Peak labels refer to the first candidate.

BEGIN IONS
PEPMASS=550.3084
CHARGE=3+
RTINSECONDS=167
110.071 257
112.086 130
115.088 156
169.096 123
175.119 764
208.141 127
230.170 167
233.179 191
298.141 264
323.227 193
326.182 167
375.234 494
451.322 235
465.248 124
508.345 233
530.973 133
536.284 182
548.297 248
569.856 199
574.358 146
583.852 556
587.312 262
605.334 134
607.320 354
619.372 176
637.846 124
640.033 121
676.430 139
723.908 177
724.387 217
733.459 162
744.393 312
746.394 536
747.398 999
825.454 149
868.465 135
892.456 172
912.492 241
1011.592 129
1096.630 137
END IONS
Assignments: {"112.086": "imm R-17", "175.119": "y1", "375.234": "y3", "465.248": "b1", "536.284": "b2", "587.312": "y5", "607.320": "b3", "637.846": "b9^2", "825.454": "y7-17", "912.492": "y8-17"}
Rank 1: [TMTpro]-C[Carbamidomethyl]AALSVRPDTVR
ID confidence: 99%
Molecular formula: C63[13C]7H122N20[15N]2O21S
Mass error: -1.1 ppm
Intensity explained: 29%
From protein: Tyrosine-protein phosphatase non-receptor type 23 (PTPN23, Q9H3S7)
Protein's organism: Homo sapiens

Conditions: The sample originates from Homo sapiens. Conditions of this sample: run type: fraction series; material: spinal cord tissue; extract: high-pH reversed-phase peptide fraction; fraction: 86. Cleavage enzyme: trypsin. Setup: Orbitrap Astral, HCD.